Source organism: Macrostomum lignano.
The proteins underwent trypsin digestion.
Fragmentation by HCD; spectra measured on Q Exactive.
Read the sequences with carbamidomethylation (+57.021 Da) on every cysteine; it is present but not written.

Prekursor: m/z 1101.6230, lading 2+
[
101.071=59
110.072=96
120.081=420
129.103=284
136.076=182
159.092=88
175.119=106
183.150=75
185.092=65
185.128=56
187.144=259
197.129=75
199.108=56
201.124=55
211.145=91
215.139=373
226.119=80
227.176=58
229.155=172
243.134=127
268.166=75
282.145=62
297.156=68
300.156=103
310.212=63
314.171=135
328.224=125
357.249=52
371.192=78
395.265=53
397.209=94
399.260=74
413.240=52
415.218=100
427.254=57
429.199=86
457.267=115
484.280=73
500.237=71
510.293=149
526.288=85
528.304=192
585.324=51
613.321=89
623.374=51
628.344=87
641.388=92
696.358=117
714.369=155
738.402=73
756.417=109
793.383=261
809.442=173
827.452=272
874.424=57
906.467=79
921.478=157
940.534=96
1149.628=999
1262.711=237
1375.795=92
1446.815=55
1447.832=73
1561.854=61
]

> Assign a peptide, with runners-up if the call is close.
TLIEALDAIIPPERPTDKPL
Confidence: near certain

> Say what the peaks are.
ion	m/z
y2+	229.155
y3+	357.249
y10+	1149.628
y11+	1262.711
y12+	1375.795
y14+	1561.854
b2+	215.139
b3+	328.224
b4+	457.267
b5+	528.304
b6+	641.388
b7+	756.417
b8+	827.452
b9+	940.534
y2-H2O+	211.145
b2-H2O+	197.129
b3-H2O+	310.212
b5-H2O+	510.293
b6-H2O+	623.374
b7-H2O+	738.402
b8-H2O+	809.442
a2+	187.144
AL internal	185.128
PT internal	199.108
LI internal	227.176
IE internal	243.134
ALD internal	300.156
IEA internal	314.171
ALDA internal	371.192
AIIP internal	395.265
LDAI internal	413.240
LIEA internal	427.254
EALD internal	429.199